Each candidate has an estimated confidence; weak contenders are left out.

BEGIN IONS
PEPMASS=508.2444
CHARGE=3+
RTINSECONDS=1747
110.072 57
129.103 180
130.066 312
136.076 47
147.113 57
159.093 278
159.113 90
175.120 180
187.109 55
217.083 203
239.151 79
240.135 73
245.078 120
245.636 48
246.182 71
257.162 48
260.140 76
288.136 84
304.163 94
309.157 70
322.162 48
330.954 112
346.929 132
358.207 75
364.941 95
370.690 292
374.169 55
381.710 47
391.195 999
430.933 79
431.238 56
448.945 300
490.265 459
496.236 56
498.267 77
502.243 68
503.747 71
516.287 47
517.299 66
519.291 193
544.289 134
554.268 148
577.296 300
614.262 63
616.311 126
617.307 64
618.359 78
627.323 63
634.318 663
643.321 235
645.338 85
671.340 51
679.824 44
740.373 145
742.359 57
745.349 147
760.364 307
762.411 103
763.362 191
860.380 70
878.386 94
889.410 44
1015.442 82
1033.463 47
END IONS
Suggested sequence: KQTWTDEGSVSER
Posterior probability: 99%
Runners-up: none
Monoisotopic mass: 1521.7059 Da
Bonds covered: 11 of 12
Source protein: Endoplasmic reticulum aminopeptidase 1 (ERAP1, Q9NZ08)
Protein's organism: Homo sapiens
Peak identities: 159.09 -> immonium W, 159.11 -> int SV-CO, 175.12 -> y1, 187.11 -> int SV, 217.08 -> int TD, 239.15 -> b2-H2O, 240.14 -> b2-NH3, 245.08 -> int DE, 245.64 -> y4++, 257.16 -> b2, 260.14 -> int TW-CO, 288.14 -> int TW, 304.16 -> y2, 358.21 -> b3, 374.17 -> y3-NH3, 391.20 -> y3, 490.27 -> y4, 502.24 -> prec-H2O+++, 544.29 -> b4, 577.30 -> y5, 616.31 -> y6-H2O, 627.32 -> b5-H2O, 634.32 -> y6, 645.34 -> b5, 742.36 -> b6-H2O, 745.35 -> y7-H2O, 760.36 -> b6, 763.36 -> y7, 860.38 -> y8-H2O, 878.39 -> y8, 889.41 -> b7, 1033.46 -> b9

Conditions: The analysed material came from Homo sapiens. The fragments were produced by HCD.